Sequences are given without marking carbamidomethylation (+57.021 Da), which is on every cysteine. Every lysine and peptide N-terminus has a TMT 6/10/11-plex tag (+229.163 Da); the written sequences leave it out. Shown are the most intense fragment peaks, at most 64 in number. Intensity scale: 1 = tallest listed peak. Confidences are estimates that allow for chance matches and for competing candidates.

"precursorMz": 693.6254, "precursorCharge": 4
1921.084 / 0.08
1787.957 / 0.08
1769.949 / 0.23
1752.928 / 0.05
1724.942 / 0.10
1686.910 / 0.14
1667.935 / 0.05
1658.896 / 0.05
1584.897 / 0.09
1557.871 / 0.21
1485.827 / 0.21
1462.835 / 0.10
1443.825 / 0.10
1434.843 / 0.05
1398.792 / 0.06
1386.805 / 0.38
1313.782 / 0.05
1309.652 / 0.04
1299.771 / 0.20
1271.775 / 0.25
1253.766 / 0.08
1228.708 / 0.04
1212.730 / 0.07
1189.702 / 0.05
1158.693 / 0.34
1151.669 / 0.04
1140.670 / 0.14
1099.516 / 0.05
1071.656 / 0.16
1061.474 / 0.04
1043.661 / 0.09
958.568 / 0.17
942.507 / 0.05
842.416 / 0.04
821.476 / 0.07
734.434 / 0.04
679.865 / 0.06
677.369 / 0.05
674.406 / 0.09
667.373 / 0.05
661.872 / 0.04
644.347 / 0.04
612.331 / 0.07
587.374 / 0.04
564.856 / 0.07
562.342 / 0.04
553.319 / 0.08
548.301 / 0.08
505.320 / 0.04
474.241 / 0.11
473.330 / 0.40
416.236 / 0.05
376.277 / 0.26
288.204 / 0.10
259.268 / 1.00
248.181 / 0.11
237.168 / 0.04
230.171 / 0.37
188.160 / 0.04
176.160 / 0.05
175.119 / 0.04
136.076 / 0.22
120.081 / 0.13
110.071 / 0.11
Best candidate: ADKGQISINGNETYFSNPK at M+1 (probable)
Modifications: only the fixed ones; Molecular formula: C114[13C]12H199N28[15N]3O38; Calculated mass: 2769.4906 Da; Observed mass: 2770.472 Da (M+1 peak)
Annotated peaks:
* 473.330 = y2
* 230.171 = whole tag
* 1158.693 = b7
* 376.277 = y1
* 1271.775 = b8
* 1769.949 = b13-NH3
* 136.076 = immonium Y
* 958.568 = b5
* 1071.656 = b6
* 120.081 = immonium F
* 1043.661 = a6
* 674.406 = y4
* 1253.766 = b8-H2O
* 821.476 = y5
* 416.236 = b2
* 237.168 = y2(2+)
* 587.374 = y3

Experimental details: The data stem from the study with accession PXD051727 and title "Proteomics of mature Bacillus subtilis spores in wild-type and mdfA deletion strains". The sample comes from Bacillus subtilis PY79. Conditions of this sample: strain: PY79; material: mature spores; extract: high pH reversed-phase peptide fraction; fraction: 4. The protease used was trypsin. Spectra were acquired on Orbitrap Fusion.